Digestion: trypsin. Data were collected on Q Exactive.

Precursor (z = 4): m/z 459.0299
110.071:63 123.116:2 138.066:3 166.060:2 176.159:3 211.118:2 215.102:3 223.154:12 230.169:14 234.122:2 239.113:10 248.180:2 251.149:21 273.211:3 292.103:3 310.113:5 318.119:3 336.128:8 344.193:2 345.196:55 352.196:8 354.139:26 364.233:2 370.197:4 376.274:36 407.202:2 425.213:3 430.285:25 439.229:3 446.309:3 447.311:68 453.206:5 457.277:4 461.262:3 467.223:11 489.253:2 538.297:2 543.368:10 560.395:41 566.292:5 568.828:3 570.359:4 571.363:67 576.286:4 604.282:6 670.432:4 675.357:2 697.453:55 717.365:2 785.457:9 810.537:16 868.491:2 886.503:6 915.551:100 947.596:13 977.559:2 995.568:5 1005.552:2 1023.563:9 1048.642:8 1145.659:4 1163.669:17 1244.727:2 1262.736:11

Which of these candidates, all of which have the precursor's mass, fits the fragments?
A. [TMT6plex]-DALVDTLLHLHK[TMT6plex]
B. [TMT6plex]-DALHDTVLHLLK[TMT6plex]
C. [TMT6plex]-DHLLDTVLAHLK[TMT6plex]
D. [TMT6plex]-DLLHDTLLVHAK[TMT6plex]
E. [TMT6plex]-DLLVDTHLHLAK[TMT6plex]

Option E.

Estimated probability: 0.99
Fragment annotation:
376.27 → y1
447.31 → y2
560.40 → y3
697.45 → y4
810.54 → y5
947.60 → y6
1048.64 → y7
1163.67 → y8
1262.74 → y9
345.20 → b1
571.36 → b3
670.43 → b4
785.46 → b5
886.50 → b6
1023.56 → b7
568.83 → b8^2
1145.66 → y8-H2O
1244.73 → y9-H2O
868.49 → b6-H2O
1005.55 → b7-H2O
430.29 → a2
543.37 → a3
995.57 → a7
211.12 → internal TH-CO
215.10 → internal VD
223.15 → internal HL-CO
239.11 → internal TH
251.15 → internal HL
336.13 → internal DTH-H2O
352.20 → internal THL
354.14 → internal DTH
364.23 → internal LHL
453.21 → internal VDTH
467.22 → internal DTHL
489.25 → internal THLH
110.07 → immonium H
230.17 → whole tag